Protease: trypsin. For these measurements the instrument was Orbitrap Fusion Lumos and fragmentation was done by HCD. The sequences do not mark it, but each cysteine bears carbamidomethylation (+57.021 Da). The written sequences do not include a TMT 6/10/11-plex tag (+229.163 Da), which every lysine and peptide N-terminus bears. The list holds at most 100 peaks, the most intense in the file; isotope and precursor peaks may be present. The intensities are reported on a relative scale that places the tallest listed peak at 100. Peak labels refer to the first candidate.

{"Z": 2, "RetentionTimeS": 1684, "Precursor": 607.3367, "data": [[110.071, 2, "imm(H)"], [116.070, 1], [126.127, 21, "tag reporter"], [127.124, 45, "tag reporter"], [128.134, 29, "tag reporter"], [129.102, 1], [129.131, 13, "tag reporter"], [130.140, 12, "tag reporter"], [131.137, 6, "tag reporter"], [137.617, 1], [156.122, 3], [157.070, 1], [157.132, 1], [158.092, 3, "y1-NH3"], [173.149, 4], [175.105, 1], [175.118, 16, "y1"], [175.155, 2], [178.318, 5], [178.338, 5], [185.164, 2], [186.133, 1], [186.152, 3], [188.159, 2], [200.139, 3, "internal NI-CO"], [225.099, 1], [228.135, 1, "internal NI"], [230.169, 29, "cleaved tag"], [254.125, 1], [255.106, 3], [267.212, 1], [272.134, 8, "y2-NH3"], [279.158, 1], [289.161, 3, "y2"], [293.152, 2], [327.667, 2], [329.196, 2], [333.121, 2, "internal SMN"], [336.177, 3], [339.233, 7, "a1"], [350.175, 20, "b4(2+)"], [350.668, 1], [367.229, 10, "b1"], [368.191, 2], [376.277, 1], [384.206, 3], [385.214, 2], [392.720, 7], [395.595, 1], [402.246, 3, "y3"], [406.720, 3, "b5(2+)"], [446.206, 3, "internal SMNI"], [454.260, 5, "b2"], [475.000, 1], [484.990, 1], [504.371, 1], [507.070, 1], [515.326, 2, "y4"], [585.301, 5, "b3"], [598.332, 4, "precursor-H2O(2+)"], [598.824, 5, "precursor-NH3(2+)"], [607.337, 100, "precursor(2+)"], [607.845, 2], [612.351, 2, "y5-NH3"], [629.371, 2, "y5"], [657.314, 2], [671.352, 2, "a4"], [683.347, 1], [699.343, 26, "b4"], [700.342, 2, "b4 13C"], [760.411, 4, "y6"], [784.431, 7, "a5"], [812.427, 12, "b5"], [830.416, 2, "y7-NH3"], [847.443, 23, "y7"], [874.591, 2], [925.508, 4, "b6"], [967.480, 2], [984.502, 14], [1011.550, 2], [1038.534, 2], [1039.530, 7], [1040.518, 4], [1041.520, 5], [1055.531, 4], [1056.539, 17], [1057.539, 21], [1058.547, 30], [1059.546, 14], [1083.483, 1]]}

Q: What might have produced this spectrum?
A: HSMNILNR
P(correct): 99%

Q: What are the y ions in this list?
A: y1, y2, y3, y4, y5, y6 and y7.

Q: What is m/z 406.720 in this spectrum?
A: m/z 406.720 is b5(2+): the first 5 residues (HSMNI), charge 2+.

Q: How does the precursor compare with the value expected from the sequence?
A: Referenced to the computed m/z of 607.3373, the error is -1.0 ppm.

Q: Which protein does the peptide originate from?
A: ATP-dependent RNA helicase DDX19A (DDX19A, Q9NUU7), residues 446 to 453 (other genes whose proteins hold it: 1).